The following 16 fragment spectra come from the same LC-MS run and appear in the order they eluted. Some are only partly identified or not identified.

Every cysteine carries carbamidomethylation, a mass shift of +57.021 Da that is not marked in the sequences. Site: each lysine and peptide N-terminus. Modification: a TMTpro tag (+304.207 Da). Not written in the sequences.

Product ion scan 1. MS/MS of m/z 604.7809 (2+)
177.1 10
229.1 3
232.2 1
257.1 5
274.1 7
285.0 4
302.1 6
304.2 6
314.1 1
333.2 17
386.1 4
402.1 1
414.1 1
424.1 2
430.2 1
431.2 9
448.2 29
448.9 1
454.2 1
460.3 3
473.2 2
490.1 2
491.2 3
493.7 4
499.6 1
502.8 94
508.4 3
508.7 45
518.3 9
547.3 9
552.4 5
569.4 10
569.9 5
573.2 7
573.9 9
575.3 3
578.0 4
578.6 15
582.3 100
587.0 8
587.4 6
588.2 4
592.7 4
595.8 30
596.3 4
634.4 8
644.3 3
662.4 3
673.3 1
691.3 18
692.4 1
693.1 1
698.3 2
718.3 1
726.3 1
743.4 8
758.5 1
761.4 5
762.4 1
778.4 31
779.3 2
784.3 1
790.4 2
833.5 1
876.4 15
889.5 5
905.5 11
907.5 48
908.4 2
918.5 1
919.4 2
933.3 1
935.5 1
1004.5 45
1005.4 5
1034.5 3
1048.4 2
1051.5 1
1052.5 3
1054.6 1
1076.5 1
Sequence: not identified
Precursor neutral mass: 1207.547 Da

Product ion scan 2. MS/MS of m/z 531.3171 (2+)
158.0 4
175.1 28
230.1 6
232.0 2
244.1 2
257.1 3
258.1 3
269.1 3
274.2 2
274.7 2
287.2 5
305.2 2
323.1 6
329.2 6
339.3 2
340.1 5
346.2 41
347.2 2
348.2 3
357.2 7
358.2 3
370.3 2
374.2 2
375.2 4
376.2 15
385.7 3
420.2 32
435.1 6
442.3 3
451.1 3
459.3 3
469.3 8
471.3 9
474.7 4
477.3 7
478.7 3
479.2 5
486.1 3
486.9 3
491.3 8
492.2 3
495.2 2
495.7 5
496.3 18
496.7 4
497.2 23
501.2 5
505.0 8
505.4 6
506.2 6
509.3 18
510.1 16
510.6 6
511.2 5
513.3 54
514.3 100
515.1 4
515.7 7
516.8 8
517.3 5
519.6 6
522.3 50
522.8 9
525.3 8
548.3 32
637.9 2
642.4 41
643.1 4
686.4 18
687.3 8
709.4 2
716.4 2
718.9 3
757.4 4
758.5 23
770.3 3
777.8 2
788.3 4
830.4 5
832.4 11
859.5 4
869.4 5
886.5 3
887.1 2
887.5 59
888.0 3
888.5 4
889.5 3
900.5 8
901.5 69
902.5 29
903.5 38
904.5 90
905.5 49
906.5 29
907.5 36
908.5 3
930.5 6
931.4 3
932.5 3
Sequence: ATAPLER
Certainty: very low
Other contenders: none close
Precursor neutral mass: 1060.620 Da
Peak annotations: 175.1 [y1], 514.3 [y4], 686.4 [y6], 376.2 [b1], 477.3 [b2], 548.3 [b3], 758.5 [b5], 887.5 [b6], 158.0 [y1-NH3], 496.3 [y4-H2O], 497.2 [y4-NH3], 459.3 [b2-H2O], 869.4 [b6-H2O], 348.2 [a1], 859.5 [a6], 522.3 [precursor-H2O 2+], 515.1 [y4 M+1], 687.3 [y6 M+1]

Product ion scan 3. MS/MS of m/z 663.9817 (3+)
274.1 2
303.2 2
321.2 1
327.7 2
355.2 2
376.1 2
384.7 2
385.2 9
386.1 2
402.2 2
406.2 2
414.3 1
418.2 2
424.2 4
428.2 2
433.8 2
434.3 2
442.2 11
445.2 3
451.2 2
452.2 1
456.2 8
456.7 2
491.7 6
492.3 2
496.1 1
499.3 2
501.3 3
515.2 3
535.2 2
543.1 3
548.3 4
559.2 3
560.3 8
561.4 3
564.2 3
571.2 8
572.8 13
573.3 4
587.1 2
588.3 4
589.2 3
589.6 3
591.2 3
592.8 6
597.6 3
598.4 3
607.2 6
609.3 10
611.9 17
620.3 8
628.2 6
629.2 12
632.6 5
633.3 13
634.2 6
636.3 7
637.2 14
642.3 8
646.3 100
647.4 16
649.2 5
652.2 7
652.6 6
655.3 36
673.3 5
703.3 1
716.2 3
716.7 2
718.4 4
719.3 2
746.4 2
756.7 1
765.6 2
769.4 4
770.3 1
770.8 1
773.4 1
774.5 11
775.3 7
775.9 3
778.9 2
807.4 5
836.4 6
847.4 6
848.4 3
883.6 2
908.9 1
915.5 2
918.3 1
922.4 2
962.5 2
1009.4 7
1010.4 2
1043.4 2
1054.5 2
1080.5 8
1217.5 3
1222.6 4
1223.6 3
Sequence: no confident match
Precursor neutral mass: 1988.923 Da

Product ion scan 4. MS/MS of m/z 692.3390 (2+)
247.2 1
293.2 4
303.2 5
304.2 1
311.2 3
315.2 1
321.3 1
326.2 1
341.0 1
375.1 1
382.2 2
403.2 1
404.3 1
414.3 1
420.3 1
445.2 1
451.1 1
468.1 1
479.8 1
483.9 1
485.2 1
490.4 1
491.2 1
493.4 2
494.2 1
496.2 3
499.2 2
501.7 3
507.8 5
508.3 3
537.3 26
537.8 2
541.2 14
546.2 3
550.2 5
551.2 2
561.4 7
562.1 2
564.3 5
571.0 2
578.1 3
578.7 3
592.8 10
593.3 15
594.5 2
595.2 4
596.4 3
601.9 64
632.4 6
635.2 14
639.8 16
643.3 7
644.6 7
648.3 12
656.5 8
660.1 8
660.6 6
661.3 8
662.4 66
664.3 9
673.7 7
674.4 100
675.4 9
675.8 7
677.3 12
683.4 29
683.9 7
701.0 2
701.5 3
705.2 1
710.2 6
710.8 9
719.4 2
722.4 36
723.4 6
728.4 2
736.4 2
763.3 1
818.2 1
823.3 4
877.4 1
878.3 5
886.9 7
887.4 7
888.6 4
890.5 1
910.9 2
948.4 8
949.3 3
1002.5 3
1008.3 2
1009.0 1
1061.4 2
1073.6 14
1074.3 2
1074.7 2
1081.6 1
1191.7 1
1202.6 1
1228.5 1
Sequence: unknown
Precursor neutral mass: 1382.663 Da

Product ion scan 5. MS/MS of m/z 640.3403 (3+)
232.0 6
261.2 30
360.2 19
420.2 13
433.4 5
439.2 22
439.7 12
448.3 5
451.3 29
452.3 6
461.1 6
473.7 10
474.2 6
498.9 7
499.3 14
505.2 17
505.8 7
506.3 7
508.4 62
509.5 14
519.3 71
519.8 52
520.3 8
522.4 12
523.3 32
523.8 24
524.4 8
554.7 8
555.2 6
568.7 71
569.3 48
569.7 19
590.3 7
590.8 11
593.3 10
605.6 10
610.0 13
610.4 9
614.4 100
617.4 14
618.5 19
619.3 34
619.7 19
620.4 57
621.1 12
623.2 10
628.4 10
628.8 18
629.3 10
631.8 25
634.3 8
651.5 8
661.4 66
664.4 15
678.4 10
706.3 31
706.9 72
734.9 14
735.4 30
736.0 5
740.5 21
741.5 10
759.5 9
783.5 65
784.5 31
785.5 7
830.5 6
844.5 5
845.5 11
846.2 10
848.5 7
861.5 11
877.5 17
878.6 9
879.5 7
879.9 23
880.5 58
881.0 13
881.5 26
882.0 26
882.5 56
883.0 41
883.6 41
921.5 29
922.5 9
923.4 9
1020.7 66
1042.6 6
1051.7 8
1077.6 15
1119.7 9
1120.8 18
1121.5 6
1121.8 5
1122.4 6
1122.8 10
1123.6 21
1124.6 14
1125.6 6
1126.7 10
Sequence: GGGTYHCVFQGK
Certainty: moderate
Other contenders: none close
Precursor neutral mass: 1917.999 Da
Peak annotations: 451.3 [y1], 508.4 [y2], 783.5 [y4], 882.5 [y5], 1042.6 [y6], 590.3 [y7 2+], 740.5 [b5], 877.5 [b6], 439.2 [b6 2+], 519.3 [b7 2+], 568.7 [b8 2+], 706.3 [b10 2+], 734.9 [b11 2+], 433.4 [y1-H2O], 452.3 [y1 M+1], 509.5 [y2 M+1], 741.5 [b5 M+1], 784.5 [y4 M+1], 878.6 [b6 M+1]

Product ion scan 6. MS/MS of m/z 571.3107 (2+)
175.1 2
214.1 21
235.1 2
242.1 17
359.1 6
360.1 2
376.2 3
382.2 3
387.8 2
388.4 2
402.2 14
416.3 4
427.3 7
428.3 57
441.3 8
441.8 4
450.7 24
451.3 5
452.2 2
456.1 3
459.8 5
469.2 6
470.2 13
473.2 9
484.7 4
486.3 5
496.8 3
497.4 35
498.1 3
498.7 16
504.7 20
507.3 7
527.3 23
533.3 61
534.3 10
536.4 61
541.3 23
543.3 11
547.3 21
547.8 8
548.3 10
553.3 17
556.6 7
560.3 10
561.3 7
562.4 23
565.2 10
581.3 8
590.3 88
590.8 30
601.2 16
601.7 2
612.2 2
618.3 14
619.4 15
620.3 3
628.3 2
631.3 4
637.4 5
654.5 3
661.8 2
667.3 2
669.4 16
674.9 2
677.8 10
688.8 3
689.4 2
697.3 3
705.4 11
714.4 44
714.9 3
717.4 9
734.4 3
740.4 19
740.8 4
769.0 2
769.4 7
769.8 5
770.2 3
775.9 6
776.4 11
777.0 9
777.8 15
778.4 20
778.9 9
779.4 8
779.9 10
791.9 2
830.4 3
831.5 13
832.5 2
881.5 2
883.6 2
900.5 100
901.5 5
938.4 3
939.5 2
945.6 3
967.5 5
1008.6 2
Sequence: unidentified
Precursor neutral mass: 1140.607 Da

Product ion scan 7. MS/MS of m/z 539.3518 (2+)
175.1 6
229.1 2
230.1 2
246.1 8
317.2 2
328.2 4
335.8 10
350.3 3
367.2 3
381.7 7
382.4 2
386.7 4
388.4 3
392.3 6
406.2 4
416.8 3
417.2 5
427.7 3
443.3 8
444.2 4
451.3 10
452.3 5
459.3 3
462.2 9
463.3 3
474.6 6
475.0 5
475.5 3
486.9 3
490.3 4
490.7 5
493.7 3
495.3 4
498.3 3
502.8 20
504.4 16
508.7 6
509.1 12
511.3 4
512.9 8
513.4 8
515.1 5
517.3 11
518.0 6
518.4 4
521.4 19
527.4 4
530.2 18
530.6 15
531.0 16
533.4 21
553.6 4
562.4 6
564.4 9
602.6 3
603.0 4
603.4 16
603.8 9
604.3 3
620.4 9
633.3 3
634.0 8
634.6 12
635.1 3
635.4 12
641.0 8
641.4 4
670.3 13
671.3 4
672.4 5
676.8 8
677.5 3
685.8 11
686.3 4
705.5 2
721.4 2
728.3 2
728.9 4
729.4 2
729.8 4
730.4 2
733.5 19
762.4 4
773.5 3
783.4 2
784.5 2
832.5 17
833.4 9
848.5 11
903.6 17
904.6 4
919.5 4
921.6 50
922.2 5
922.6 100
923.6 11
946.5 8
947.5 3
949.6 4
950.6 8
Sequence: TTLIVAR
Certainty: low
Other contenders: none close
Precursor neutral mass: 1076.689 Da
Peak annotations: 175.1 [y1], 246.1 [y2], 672.4 [y6], 406.2 [b1], 620.4 [b3], 733.5 [b4], 832.5 [b5], 903.6 [b6], 530.2 [precursor-H2O 2+], 833.4 [b5 M+1], 904.6 [b6 M+1]

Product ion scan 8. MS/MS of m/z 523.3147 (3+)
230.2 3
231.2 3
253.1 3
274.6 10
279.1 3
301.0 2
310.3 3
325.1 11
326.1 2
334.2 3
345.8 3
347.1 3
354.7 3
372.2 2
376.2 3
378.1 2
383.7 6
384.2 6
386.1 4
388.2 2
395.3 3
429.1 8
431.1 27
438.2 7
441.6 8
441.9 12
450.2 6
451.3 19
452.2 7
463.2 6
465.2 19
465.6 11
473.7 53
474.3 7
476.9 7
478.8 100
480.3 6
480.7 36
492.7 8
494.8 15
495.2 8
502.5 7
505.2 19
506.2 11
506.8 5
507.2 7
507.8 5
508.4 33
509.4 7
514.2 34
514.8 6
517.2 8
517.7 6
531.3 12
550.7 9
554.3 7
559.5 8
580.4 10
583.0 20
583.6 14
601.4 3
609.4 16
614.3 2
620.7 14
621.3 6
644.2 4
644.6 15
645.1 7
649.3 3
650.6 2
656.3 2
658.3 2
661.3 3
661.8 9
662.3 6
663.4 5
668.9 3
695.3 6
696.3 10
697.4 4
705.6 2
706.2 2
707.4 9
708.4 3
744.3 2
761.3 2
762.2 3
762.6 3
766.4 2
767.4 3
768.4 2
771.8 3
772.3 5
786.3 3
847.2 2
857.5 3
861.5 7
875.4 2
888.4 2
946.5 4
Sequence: unknown
Precursor neutral mass: 1566.922 Da

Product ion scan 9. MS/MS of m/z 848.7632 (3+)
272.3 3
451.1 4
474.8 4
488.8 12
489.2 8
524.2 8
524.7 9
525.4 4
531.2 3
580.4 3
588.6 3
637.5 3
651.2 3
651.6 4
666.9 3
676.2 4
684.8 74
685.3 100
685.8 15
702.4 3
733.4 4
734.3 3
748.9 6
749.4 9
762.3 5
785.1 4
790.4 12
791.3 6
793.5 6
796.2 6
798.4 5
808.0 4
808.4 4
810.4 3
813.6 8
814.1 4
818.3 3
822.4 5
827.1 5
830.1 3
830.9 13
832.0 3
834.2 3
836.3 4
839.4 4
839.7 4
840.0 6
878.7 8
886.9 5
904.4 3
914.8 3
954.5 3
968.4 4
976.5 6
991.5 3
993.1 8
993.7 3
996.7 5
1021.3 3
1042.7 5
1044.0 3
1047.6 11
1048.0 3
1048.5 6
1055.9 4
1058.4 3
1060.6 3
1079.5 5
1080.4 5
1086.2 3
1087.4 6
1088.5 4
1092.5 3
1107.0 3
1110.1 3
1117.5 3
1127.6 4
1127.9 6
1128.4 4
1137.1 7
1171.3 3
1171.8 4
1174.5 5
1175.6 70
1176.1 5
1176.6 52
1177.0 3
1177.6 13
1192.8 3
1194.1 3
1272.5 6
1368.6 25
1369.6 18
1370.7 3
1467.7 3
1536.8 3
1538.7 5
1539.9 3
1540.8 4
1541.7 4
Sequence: none found
Precursor neutral mass: 2543.268 Da

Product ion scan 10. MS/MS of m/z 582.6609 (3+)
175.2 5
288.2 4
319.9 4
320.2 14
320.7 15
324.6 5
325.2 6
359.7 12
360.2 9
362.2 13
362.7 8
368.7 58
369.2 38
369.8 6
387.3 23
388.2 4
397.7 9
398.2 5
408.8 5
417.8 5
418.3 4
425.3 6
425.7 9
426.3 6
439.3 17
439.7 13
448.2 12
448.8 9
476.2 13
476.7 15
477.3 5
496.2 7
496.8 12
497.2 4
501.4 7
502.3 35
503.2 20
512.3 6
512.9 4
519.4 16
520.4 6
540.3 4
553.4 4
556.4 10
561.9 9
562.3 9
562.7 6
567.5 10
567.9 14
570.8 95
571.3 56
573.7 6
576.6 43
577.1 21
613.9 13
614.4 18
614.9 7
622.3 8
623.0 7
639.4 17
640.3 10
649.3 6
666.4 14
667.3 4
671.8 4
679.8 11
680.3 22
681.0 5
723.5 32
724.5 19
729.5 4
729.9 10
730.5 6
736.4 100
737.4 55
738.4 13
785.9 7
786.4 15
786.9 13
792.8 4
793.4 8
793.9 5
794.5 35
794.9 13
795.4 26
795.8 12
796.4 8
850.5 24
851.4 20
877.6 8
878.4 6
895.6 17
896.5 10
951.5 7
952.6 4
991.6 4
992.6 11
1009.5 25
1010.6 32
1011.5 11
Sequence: no peptide assigned
Precursor neutral mass: 1744.961 Da

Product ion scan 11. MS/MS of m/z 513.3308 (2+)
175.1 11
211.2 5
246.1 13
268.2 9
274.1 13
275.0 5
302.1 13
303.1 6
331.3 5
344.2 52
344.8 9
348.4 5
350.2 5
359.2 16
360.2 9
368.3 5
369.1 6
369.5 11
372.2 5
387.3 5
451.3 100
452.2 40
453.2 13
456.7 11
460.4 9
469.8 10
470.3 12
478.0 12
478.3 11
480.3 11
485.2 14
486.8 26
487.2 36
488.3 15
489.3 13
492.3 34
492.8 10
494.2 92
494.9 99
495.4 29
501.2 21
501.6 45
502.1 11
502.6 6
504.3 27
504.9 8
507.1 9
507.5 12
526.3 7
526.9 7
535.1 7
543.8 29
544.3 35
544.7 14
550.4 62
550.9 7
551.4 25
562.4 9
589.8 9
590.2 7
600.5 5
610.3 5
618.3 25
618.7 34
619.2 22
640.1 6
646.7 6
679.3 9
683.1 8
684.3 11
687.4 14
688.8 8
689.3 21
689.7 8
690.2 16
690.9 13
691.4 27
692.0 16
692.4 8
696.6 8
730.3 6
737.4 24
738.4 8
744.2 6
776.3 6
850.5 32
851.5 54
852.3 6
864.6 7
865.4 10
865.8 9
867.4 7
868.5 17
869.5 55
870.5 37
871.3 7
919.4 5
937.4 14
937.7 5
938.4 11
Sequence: unknown
Precursor neutral mass: 1024.647 Da

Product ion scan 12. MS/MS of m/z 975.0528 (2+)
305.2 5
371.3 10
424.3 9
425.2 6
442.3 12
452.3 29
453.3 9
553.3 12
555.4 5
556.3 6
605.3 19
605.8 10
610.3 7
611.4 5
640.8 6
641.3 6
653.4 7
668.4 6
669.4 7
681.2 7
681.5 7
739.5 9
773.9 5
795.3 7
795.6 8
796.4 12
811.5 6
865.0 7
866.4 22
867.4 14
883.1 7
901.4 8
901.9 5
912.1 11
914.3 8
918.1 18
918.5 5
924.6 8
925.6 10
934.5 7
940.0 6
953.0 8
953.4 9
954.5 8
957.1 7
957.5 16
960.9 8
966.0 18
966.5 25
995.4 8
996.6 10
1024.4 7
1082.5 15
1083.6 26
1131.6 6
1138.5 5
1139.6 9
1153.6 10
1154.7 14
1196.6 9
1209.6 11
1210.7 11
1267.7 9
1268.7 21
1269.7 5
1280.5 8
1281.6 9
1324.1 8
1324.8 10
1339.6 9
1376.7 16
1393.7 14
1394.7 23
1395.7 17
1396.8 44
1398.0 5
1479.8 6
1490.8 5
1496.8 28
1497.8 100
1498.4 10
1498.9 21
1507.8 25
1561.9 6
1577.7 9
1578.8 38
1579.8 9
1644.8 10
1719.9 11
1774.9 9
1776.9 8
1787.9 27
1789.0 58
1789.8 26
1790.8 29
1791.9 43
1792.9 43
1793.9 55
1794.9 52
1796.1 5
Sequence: not identified
Precursor neutral mass: 1948.091 Da

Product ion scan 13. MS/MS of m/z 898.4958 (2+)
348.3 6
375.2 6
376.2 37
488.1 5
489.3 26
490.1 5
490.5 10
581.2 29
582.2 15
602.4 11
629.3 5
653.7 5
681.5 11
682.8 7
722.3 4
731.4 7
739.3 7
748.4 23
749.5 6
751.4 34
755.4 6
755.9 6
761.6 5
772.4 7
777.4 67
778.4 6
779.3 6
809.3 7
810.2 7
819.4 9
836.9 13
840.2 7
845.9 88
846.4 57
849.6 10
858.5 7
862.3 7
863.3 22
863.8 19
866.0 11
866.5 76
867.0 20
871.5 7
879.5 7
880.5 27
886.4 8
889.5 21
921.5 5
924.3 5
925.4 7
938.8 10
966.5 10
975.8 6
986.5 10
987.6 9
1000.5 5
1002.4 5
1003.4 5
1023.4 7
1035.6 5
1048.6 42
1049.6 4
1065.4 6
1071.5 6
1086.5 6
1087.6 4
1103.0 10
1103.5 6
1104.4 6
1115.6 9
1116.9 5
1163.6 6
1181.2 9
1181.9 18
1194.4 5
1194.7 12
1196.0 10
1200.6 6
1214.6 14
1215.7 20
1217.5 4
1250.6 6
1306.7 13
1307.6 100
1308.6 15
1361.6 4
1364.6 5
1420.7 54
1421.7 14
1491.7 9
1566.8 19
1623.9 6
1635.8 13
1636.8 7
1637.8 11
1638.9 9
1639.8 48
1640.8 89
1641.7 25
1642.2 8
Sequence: not identified
Precursor neutral mass: 1794.977 Da

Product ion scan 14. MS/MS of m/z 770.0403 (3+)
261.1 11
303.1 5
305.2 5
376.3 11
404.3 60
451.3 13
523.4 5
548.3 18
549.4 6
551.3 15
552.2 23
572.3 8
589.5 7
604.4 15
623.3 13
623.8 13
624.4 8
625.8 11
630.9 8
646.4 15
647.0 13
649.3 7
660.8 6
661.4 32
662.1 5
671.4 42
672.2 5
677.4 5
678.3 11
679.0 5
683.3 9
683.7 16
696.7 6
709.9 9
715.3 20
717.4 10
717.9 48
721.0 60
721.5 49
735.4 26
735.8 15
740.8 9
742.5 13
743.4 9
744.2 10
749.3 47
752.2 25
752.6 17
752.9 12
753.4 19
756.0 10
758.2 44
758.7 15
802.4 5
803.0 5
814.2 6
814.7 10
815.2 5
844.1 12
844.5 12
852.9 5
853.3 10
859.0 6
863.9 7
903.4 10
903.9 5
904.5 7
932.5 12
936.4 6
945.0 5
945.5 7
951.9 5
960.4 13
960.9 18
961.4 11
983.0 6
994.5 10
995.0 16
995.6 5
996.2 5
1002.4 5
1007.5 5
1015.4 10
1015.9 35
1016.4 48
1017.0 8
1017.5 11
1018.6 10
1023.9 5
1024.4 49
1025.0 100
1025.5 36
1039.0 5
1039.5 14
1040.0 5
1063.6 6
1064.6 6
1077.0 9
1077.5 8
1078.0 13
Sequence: not identified
Precursor neutral mass: 2307.099 Da

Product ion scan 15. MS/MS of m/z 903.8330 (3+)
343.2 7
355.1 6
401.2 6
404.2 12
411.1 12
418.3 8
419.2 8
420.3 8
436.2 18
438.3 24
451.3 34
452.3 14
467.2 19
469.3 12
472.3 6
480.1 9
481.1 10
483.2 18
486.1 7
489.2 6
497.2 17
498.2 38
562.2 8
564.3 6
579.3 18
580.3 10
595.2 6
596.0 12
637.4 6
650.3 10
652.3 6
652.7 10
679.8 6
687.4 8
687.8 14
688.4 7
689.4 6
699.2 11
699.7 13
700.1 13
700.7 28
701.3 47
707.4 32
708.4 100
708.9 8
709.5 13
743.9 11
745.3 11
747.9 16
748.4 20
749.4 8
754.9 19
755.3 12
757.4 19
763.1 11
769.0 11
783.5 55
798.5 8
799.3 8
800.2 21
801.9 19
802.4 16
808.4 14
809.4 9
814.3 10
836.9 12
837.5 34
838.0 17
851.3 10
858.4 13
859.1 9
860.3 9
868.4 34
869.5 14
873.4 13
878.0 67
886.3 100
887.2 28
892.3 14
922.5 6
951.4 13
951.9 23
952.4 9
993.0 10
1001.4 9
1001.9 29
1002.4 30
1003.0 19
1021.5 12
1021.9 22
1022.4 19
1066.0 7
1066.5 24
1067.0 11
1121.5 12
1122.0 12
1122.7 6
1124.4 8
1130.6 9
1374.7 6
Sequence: unidentified
Precursor neutral mass: 2708.477 Da

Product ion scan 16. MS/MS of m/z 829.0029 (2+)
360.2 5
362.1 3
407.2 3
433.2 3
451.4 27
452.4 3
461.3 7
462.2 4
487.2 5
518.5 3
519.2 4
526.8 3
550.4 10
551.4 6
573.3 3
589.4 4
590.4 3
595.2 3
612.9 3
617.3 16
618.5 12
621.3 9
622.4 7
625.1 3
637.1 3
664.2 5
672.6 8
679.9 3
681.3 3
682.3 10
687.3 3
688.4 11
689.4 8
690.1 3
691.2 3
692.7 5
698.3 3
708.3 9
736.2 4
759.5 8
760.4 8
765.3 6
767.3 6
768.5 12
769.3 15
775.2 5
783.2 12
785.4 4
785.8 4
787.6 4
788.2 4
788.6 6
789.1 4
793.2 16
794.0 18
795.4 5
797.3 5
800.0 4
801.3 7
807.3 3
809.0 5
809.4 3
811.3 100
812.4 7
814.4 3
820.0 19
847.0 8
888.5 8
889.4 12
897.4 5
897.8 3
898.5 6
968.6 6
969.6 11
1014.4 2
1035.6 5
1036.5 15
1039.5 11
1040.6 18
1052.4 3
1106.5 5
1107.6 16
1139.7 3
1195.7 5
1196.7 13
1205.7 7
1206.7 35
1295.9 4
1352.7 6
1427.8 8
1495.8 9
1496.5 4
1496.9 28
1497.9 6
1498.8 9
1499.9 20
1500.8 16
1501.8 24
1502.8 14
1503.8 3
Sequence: no confident match
Precursor neutral mass: 1655.991 Da

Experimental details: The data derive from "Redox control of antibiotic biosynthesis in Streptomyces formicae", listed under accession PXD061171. In terms of species, the sample is from Streptomyces formicae. Conditions of this sample: material: whole-cell biomass; medium: SFM agar; time: 5 days growth. The sample was digested using trypsin. Recorded with CID fragmentation (instrument: Orbitrap Eclipse). The fragment scans are low resolution (about ±0.5 m/z).